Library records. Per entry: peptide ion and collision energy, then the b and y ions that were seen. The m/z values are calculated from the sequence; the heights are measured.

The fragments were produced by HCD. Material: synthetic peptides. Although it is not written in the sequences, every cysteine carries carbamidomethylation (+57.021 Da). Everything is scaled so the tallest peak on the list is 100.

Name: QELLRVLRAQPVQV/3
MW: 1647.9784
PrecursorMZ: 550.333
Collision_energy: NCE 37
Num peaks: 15
118.0863 30 y1
246.1448 9 y2
258.1085 6 b2
371.1925 3 b3
442.2660 1 y4
504.8193 7 b8^2
505.3113 10 y9^2
540.3378 15 b9^2
604.3671 100 b10^2
639.9039 3 y11^2
652.8935 25 b11^2
696.4459 12 y12^2
702.4277 58 b12^2
760.9672 6 y13^2
766.4570 21 b13^2

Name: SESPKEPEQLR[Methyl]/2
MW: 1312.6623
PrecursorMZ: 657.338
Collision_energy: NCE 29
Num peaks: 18
189.1346 6 y1
217.0819 17 b2
304.1139 8 b3
430.2773 4 y3
457.2587 11 y7^2
505.7851 100 y8^2
529.2617 1 b5
549.3011 76 y9^2
559.3198 1 y4
613.8224 4 y10^2
656.3726 87 y5
658.3043 22 b6
785.4152 40 y6
913.5101 12 y7
1010.5629 29 y8
1012.4582 1 b9
1097.5950 9 y9
1125.5422 2 b10

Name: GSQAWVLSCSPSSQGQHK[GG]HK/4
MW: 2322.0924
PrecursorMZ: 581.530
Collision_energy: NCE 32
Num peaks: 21
145.0608 4 b2
147.1128 8 y1
273.1194 7 b3
284.1717 6 y2
344.1565 14 b4
416.5462 11 y10^3
445.5569 3 y11^3
526.3096 4 y3
530.2358 12 b5
532.2732 13 y8^2
575.7892 16 y9^2
624.3156 100 y10^2
629.3042 17 b6
663.3685 9 y4
667.8316 50 y11^2
742.3882 5 b7
747.8470 28 y12^2
791.3630 58 y13^2
847.9050 27 y14^2
897.4392 5 y15^2
1247.6239 7 y10

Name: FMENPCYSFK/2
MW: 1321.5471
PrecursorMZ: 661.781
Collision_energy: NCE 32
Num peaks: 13
147.1128 10 y1
279.1162 41 b2
294.1812 9 y2
381.2133 22 y3
401.1836 16 y6^2
408.1588 12 b3
522.2017 4 b4
544.2766 20 y4
704.3073 12 y5
801.3600 100 y6
915.4029 32 y7
1044.4456 49 y8
1175.4860 10 y9

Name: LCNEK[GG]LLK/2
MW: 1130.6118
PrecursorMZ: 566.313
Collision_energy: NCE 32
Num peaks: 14
147.1128 29 y1
260.1969 17 y2
274.1220 36 b2
373.2809 16 y3
388.1649 4 b3
509.7711 38 y7^2
517.2075 4 b4
615.4188 18 y4
744.4614 21 y5
759.3454 9 b5
858.5043 100 y6
872.4294 13 b6
985.5135 2 b7
1018.5350 49 y7